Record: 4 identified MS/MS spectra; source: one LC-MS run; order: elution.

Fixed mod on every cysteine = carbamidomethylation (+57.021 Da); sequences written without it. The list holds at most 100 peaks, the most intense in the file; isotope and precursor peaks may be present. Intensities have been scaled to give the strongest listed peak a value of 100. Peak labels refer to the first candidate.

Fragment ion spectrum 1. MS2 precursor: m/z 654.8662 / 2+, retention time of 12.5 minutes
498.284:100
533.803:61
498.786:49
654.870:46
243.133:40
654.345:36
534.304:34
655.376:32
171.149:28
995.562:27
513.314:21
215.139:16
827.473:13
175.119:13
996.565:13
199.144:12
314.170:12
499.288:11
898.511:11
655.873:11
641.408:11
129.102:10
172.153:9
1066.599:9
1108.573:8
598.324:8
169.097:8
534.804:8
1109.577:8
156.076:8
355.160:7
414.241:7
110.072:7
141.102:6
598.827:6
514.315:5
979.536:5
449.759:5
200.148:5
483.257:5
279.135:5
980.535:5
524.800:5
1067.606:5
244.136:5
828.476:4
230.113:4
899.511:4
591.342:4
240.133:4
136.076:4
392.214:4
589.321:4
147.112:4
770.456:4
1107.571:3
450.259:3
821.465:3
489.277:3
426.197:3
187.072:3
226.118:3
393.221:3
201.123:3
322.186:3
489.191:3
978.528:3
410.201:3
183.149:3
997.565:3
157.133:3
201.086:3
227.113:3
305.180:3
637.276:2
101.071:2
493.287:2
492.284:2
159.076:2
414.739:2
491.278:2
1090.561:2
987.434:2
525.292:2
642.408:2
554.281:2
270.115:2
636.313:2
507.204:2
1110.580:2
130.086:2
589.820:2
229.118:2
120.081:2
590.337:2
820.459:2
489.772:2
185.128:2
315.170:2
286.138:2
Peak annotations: 498.28 y10^2+; 533.80 y11^2+; 498.79 y10^2+ 13C; 654.87 precursor^2+; 243.13 b2; 534.30 y11^2+ 13C; 655.38 precursor^2+ 13C; 995.56 y10; 513.31 y5; 215.14 a2; 827.47 y8; 175.12 y1; 996.57 y10 13C; 314.17 b3; 499.29 y10^2+ 13C2; 898.51 y9; 655.87 precursor^2+ 13C2; 641.41 y6; 1066.60 y11; 598.32 y12^2+; 169.10 internal AP; 534.80 y11^2+ 13C2; 355.16 internal PAGE; 414.24 y8^2+; 141.10 internal AP-CO; 598.83 y12^2+ 13C; 514.32 y5 13C; 449.76 y9^2+; 483.26 internal PAGEK; 524.80 y11-H2O^2+; 1067.61 y11 13C; 244.14 b2 13C; 828.48 y8 13C; 899.51 y9 13C; 240.13 internal APA; 589.32 y12-H2O^2+; 770.46 y7; 450.26 y9^2+ 13C; 489.28 y10-H2O^2+; 187.07 internal GE; 226.12 internal PAG; 978.53 y10-NH3; 997.57 y10 13C2; 201.09 internal EA; 159.08 internal GE-CO; 414.74 y8^2+ 13C; 525.29 y11-NH3^2+; 642.41 y6 13C; 589.82 y12-H2O^2+ 13C; 489.77 y10-NH3^2+
Sequence: IEAPAGEKPAAVR
Chance of being right: 99%
Elemental formula: C57H97N17O18
Calculated mass: 1307.7197 Da
Error: -1.5 ppm

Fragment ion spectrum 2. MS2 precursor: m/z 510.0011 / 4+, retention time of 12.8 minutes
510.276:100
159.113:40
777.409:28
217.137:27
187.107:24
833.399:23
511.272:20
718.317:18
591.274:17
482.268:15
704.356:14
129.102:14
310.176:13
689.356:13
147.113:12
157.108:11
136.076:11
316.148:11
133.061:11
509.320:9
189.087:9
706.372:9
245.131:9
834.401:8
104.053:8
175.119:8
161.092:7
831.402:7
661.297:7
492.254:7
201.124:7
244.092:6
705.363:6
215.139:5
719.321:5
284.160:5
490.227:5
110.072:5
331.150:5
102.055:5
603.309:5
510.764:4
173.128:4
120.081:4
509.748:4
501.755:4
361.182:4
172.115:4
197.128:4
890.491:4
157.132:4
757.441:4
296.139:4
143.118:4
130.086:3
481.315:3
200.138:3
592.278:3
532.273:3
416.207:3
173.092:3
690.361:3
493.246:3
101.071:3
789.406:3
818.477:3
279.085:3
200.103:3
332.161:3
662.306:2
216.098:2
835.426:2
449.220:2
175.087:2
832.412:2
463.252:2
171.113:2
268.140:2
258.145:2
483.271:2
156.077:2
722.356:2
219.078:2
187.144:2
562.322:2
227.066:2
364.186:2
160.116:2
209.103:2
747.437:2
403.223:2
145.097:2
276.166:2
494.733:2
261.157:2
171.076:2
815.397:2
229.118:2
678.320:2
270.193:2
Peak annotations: 704.36 y6; 129.10 b2^2+; 147.11 y1; 104.05 Imm-M; 705.36 y6 13C; 102.06 Imm-E; 603.31 y5; 130.09 y1-NH3; 532.27 y4; 101.07 Imm-Q; 258.15 b4^2+; 494.73 b8^2+
Sequence: KKEENEETMTLTAEQQK
Chance of being right: 90%
Elemental formula: C83H141N23O34S
Calculated mass: 2035.9732 Da
Error: +1.0 ppm

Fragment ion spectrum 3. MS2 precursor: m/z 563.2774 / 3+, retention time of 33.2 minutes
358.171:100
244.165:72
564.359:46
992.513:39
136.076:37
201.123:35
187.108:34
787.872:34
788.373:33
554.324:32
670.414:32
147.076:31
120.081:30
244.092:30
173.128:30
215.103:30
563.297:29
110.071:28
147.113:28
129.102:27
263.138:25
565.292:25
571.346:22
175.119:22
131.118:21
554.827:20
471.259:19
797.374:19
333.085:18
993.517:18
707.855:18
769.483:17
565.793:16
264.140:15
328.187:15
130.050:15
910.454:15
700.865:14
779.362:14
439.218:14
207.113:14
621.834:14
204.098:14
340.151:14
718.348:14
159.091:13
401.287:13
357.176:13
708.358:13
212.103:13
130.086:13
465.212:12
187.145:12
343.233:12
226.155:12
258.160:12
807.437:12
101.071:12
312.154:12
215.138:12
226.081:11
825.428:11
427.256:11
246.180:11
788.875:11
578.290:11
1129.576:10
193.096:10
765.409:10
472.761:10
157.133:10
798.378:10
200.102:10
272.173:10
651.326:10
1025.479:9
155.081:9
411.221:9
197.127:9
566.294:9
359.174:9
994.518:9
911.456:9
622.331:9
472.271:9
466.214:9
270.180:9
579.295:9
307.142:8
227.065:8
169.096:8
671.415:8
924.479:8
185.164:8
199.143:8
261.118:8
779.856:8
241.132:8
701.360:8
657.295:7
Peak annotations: 992.51 y8; 136.08 Imm-Y; 787.87 y13^2+; 788.37 y13^2+ 13C; 110.07 Imm-H; 565.29 y9^2+; 175.12 y1; 993.52 y8 13C; 707.86 y12^2+; 565.79 y9^2+ 13C; 779.36 y13-NH3^2+; 621.83 y10^2+; 401.29 y3; 708.36 y12^2+ 13C; 807.44 y6; 101.07 Imm-Q; 788.88 y13^2+ 13C2; 1129.58 y9; 566.29 y9^2+ 13C2; 994.52 y8 13C2; 622.33 y10^2+ 13C
Sequence: ICGDIHGQYQDLLR
Chance of being right: 99%
Elemental formula: C72H114N22O23S
Calculated mass: 1686.8148 Da
Error: -2.6 ppm

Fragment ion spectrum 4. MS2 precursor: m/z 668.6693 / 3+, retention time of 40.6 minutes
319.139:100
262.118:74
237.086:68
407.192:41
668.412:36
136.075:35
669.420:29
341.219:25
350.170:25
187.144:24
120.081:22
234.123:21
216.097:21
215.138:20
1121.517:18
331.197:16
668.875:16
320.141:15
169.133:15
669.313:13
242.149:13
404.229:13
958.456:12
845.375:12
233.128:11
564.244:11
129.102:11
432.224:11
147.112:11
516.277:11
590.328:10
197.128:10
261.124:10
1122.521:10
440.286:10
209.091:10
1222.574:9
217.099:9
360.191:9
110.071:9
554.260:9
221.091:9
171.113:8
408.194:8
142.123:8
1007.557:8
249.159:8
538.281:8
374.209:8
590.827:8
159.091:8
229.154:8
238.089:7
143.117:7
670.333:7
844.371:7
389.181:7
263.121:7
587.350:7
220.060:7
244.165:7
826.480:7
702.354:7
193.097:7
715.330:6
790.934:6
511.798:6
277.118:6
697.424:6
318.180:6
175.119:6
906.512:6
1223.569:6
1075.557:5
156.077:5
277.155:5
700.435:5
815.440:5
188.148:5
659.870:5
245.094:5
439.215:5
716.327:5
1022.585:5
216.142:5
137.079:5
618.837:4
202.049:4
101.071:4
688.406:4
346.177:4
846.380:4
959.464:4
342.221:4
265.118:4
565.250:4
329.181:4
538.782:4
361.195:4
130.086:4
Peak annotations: 407.19 b4; 136.08 Imm-Y; 331.20 y3; 129.10 y1-H2O; 147.11 y1; 221.09 b2; 408.19 b4 13C; 389.18 b4-H2O; 193.10 a2; 511.80 y10^2+; 697.42 y7; 1022.59 y10; 137.08 Imm-Y 13C; 130.09 y1-NH3
Sequence: GYVSCVVGCPVEGPVLPSK
Chance of being right: 90%
Elemental formula: C88H142N22O27S2
Calculated mass: 2002.9856 Da
Error: +0.2 ppm

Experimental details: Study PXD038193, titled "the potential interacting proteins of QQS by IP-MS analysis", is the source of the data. This one is from Arabidopsis thaliana. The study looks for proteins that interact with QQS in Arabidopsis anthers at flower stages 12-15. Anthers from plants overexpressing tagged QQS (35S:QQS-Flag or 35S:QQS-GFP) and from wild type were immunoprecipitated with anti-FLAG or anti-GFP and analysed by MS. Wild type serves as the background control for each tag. Experimental condition: material: anthers; time: flower stage 12-15; genotype: QQS overexpression (35S:QQS-GFP); extract: anti-GFP immunoprecipitation. Protease: trypsin. Recorded with HCD fragmentation (instrument: LTQ).